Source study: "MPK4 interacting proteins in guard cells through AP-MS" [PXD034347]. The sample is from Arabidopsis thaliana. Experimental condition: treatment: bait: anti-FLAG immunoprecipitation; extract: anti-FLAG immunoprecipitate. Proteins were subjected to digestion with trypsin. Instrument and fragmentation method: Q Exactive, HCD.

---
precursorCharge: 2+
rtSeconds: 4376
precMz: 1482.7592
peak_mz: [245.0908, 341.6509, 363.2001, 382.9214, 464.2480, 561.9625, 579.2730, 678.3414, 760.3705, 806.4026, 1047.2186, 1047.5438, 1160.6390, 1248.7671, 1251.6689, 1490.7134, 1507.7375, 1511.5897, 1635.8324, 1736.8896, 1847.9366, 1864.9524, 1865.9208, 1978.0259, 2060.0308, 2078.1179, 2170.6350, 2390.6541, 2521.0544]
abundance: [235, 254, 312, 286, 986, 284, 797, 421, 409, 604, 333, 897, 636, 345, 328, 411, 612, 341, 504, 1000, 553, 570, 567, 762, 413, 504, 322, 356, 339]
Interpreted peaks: 363.20 [y3] | 464.25 [y4] | 579.27 [y5] | 678.34 [y6] | 760.37 [b6] | 806.40 [y7] | 1047.54 [y9] | 1160.64 [y10] | 1490.71 [y12-NH3] | 1507.74 [y12] | 1635.83 [y13] | 1736.89 [y14] | 1847.94 [y15-NH3] | 1864.95 [y15] | 1978.03 [y16] | 2060.03 [y17-NH3]
Assignment: FLEQQNQVLQTKW(+31.99)ELLQQVDTSTR
Confidence in the match: fairly confident
PTMs: dioxidation on W13
Precursor mass error: +1.7 ppm
Cleavages seen: 13 of 23
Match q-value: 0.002
Protein: Keratin, type II cytoskeletal 1 (KRT1, P04264)
Taxon: Homo sapiens
Measured neutral mass: 2963.504 Da